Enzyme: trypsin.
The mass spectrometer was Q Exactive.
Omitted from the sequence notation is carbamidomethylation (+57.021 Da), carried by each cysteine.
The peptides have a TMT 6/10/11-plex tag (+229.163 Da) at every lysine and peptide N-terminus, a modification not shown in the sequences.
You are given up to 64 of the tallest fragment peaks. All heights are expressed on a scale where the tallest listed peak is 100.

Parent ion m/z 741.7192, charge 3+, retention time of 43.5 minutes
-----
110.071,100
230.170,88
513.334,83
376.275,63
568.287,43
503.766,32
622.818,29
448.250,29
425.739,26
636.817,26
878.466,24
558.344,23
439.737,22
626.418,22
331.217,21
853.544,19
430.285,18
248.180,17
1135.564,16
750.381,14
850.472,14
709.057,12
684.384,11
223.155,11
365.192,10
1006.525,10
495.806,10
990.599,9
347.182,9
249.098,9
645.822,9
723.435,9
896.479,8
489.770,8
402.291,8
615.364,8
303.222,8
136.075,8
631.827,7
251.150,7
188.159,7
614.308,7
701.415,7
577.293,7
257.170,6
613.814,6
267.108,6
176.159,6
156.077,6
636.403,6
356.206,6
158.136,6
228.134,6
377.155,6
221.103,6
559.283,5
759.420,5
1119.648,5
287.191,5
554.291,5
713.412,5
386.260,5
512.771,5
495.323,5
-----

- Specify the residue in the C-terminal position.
  Residue: lysine (K).

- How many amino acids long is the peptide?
  15 residues in total.

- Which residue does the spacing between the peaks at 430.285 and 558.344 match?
  Spacing 128.059 -> glutamine (Q), residue mass 128.059.

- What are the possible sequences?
  1. TVQGS(ph)GHQEHINIHK (0.99)

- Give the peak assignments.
  376.275 y1+, 513.334 y2+, 257.170 y2++, 626.418 y3+, 853.544 y5+, 990.599 y6+, 495.806 y6++, 1119.648 y7+, 331.217 b1+, 430.285 b2+, 558.344 b3+, 615.364 b4+, 495.323 y2-H2O+, 723.435 y4-NH3+, 684.384 b5-H3PO4+, 878.466 b7-H3PO4+, 439.737 b7-H3PO4++, 1006.525 b8-H3PO4+, 503.766 b8-H3PO4++, 1135.564 b9-H3PO4+, 568.287 b9-H3PO4++, 636.817 b10-H3PO4++, 750.381 b12-H3PO4++, 303.222 a1+, 402.291 a2+, 709.057 precursor-H3PO4+++, 223.155 internal HI-CO, 228.134 internal VQ, 249.098 internal EH-H2O, 251.150 internal HI, 267.108 internal EH, 365.192 internal HIN, 110.071 Imm-H, 230.170 tag ion